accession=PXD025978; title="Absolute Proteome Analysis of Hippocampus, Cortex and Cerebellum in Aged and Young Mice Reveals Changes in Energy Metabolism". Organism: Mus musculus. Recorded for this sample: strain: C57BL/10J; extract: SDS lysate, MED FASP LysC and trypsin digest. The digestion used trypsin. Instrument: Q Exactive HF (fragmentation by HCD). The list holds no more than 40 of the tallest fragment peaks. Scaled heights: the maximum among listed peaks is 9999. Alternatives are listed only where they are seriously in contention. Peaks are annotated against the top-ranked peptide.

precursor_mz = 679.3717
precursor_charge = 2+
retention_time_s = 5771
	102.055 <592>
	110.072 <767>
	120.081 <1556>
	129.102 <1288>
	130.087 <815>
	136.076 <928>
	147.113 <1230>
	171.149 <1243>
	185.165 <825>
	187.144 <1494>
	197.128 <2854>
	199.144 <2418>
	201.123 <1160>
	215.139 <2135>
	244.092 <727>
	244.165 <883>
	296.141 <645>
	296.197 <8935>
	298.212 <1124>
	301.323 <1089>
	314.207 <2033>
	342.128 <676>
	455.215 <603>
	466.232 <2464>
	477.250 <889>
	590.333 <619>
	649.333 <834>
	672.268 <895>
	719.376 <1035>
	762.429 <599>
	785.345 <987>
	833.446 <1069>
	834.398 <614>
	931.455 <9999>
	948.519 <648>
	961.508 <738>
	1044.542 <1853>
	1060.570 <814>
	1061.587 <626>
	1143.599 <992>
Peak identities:
y1 +K 147.113
y4 +CNL 477.250
y5 +L 590.333
y6 +E 719.376
y7 +D 834.398
y8 +P 931.455
y8++ 466.232
y9 +L 1044.542
y10 +V 1143.599
b2 +LT 215.139
b3 +V 314.207
y1-H2O 129.102
y1-NH3 130.087
b2-H2O 197.128
b3-H2O 296.197
a2 187.144
internal-TV 201.123
internal-PDE 342.128
internal-LPDE 455.215
internal-PDELCN 672.268
E immonium 102.055
Rank 1: LTVLPDELCNLK
Reliability: 0.99
Mass error: -2.5 ppm
Intensity explained: 70%
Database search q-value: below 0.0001
Species: Mus musculus